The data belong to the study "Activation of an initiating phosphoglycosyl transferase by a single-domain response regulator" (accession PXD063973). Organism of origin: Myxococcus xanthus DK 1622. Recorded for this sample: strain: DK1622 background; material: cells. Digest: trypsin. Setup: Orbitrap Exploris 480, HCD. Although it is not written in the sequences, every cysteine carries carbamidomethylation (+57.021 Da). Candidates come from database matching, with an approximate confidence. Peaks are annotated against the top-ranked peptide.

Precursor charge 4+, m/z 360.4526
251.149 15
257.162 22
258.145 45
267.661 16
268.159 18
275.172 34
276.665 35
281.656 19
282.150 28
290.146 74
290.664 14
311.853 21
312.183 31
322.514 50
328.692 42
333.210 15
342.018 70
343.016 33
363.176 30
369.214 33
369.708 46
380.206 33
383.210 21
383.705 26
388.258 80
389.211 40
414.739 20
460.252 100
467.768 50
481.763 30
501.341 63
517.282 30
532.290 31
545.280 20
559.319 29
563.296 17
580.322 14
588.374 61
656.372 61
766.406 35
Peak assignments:
- 290.146: y2 +DR
- 389.211: y3 +V
- 460.252: y4 +A
- 559.319: y5 +V
- 656.372: y6 +P
- 328.692: y6^2
- 532.290: b5-NH3
- 766.406: b7-NH3
- 383.210: b7-H2O^2
- 383.705: b7-NH3^2
- 481.763: b9-NH3^2
- 517.282: b10-NH3^2
Potential peptides:
* QVIHAPHPVAVDR - 0.90
Mods: none | Elemental formula: C64H103N21O17 | Precursor error: -1.9 ppm | Bond coverage: 5 of 12 | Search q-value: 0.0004 | From protein: Non-ribosomal peptide synthetase/polyketide synthase (MXAN_3779, Q1D5W2) | Position in protein: 10893-10905 | Species: Myxococcus xanthus | Observed mass: 1437.781 Da
Probable co-eluting peptide: KHNLSLLQK [z=3] - y2 275.172, b3 380.206, y3 388.258, y4 501.341, b5 580.322, y5 588.374